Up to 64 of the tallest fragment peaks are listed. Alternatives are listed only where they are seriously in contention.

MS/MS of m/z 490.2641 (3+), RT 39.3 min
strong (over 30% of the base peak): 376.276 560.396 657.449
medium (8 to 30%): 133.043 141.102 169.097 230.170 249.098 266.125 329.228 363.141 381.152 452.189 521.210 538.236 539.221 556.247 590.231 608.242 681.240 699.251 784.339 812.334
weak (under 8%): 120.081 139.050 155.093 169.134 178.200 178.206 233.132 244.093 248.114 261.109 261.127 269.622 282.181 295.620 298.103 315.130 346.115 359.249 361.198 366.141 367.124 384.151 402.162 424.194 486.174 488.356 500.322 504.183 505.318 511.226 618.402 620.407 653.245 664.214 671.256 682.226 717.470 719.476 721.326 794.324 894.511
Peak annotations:
y1 +K[+229.1629]	376.28
y3 +AL	560.40
y4 +P	657.45
y4++	329.23
b2 +HQ	266.13
b3 +D	381.15
b4 +A	452.19
b5 +S	539.22
b6 +C[+57.0215]	699.25
b7 +L	812.33
y1-NH3	359.25
b2-H2O	248.11
b2-NH3	249.10
b3-H2O	363.14
b5-H2O	521.21
b5-H2O++	261.11
b6-H2O	681.24
b6-NH3	682.23
b7-H2O	794.32
a4	424.19
a5	511.23
a6	671.26
a7	784.34
int. PA-CO	141.10
int. PA	169.10
int. QD	244.09
int. LPA	282.18
int. QDA	315.13
int. QDAS	402.16
Imm-C(cam)	133.04
cleaved tag	230.17
Peptide call: HQDASC[+57.0215]LPALK[+229.1629] (0.99)
Theoretical neutral mass: 1467.7707 Da; Bonds covered: 8 of 10; Protein: Presequence protease, mitochondrial (Pitrm1, Q8K411); Neutral mass: 1467.770 Da; Stretches of unproven order: H1-Q2, A9-L10

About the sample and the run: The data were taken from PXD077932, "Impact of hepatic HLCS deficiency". The analysed material came from Mus musculus. The sample: run type: fraction series; material: liver; genotype: Hlcs floxed; time: 24 h fasted; tmt mix: eGFP-injected control and iCre-injected Hlcs liver knockout; fraction: 17. Proteolytic enzyme: trypsin. Acquisition: HCD on Orbitrap Fusion Lumos.